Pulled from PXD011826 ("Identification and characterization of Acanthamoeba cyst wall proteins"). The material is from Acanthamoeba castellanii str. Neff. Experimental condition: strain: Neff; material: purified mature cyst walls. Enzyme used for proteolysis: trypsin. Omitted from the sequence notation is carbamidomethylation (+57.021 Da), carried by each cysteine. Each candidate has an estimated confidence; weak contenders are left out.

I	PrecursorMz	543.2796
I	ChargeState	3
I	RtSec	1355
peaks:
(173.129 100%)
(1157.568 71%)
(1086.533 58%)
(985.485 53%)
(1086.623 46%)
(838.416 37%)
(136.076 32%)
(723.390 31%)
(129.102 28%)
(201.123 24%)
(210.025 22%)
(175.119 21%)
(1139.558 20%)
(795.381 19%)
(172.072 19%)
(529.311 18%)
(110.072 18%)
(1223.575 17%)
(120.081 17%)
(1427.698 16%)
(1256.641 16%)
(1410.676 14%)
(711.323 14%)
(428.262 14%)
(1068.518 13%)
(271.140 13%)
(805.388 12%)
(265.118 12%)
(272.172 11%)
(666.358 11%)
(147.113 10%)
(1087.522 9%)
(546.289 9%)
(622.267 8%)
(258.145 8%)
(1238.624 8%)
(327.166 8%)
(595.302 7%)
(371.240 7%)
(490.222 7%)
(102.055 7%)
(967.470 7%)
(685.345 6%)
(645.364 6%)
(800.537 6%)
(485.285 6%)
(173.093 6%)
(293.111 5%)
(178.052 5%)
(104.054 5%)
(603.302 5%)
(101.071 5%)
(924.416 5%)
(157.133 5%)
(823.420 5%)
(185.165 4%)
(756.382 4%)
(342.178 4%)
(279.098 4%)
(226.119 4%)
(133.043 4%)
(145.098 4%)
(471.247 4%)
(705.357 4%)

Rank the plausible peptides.
1) SLGNVATFDGHTGPVR (confident, 99%)

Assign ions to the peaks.
imm H: 110.07
imm F: 120.08
internal AT-CO: 145.10
internal GN: 172.07
internal AT: 173.09
a(2): 173.13
y(1): 175.12
b(2): 201.12
b(3): 258.15
internal GNV: 271.14
internal GNVA: 342.18
y(3): 371.24
y(4): 428.26
y(5): 529.31
y(7): 723.39
y(8): 838.42
y(9)-H2O: 967.47
y(9): 985.49
y(10)-H2O: 1068.52
y(10): 1086.53
y(11)-H2O: 1139.56
y(11): 1157.57
y(12)-H2O: 1238.62
y(12): 1256.64
y(14)-NH3: 1410.68
y(14): 1427.70